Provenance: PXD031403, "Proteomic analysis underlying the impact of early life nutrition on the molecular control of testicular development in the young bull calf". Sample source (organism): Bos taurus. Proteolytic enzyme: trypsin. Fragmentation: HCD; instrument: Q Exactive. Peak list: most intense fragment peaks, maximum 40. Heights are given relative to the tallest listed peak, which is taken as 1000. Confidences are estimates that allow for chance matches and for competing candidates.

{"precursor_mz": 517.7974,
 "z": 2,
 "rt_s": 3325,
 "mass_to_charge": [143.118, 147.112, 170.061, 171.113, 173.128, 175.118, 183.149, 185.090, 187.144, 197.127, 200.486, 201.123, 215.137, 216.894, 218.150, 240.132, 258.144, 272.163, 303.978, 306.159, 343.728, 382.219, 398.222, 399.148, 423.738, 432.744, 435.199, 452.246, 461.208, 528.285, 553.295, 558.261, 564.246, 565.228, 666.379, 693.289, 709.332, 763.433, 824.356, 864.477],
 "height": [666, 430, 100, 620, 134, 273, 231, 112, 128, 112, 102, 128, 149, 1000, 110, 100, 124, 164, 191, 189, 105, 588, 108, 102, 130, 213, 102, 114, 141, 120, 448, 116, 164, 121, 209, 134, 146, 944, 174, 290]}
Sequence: AVTPITSFAK (0.99)
Elemental formula: C48H79N11O14 | Calculated monoisotopic mass: 1033.5808 Da | Precursor error: -0.5 ppm | Explained intensity: 57% | Protein match: DCC-interacting protein 13-beta (APPL2, Q1RMW4) | Position in protein: 397-406 | Protein's organism: Bos taurus | Peptide ends: one end was not made by the enzyme | Order not fixed by the main ion series: A1-V2, S7-F8
Fragment matches:
763.43 y7
143.12 a2
171.11 b2
382.22 y7 2+
553.30 y5
147.11 y1
864.48 y8
432.74 y8 2+
666.38 y6
272.16 b3
215.14 int IT
423.74 y8-H2O 2+
201.12 y2-NH3
187.14 int IT-CO
452.25 y4
197.13 int IT-H2O
218.15 y2